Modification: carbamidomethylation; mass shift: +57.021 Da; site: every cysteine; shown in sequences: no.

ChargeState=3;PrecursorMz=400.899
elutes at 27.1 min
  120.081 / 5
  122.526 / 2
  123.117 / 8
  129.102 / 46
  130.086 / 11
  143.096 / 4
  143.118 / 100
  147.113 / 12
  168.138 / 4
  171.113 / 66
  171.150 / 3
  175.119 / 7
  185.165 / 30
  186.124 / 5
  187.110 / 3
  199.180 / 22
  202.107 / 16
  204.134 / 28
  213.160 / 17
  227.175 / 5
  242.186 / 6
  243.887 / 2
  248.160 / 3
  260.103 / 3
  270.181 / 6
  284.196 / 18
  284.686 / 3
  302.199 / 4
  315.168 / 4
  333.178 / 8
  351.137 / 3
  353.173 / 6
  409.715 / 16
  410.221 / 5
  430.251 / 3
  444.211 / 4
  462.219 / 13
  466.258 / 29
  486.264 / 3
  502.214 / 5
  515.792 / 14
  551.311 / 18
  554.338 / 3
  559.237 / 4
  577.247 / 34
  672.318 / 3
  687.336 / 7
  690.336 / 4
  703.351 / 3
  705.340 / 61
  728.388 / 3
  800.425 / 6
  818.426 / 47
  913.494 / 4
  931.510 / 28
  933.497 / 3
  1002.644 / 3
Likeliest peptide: VAVLIKDEEGK
ID confidence: 0.99
Other candidates: n/a
Molecular formula: C53H93N13O18; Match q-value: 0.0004; Protein match: cAMP-activated global transcriptional regulator CRP (crp, P0ACK0); Position in protein: 48-58; Observed mass: 1199.675 Da
Peak assignments:
y1 +K	147.11
y2 +G	204.13
y3 +E	333.18
y4 +E	462.22
y5 +D	577.25
y6 +K	705.34
y6^2	353.17
y7 +I	818.43
y7^2	409.72
y8 +L	931.51
y8^2	466.26
y9^2 +V	515.79
y10^2 +A	551.31
b2 +VA	171.11
b3 +V	270.18
y1-H2O	129.10
y1-NH3	130.09
y2-H2O	186.12
y2-NH3	187.11
y3-H2O	315.17
y4-H2O	444.21
y5-H2O	559.24
y6-H2O	687.34
y8-H2O	913.49
a2	143.12
a3	242.19
int(VL-CO)	185.17
int(LI-CO)	199.18
int(VL)	213.16
int(LI)	227.18
int(AVL)	284.20
int(KDEE)	502.21

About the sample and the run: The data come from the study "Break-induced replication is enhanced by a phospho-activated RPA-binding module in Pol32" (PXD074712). Species listed for the study: Escherichia coli and Saccharomyces cerevisiae. Sample conditions: material: recombinant Trx-Pol32 RBM (aa 248-264) fusion protein expressed in E. coli; treatment: in vitro kinase reaction with TAP-tagged Cka2. Protease: trypsin. MS/MS on Orbitrap Exploris 480, fragmentation by HCD.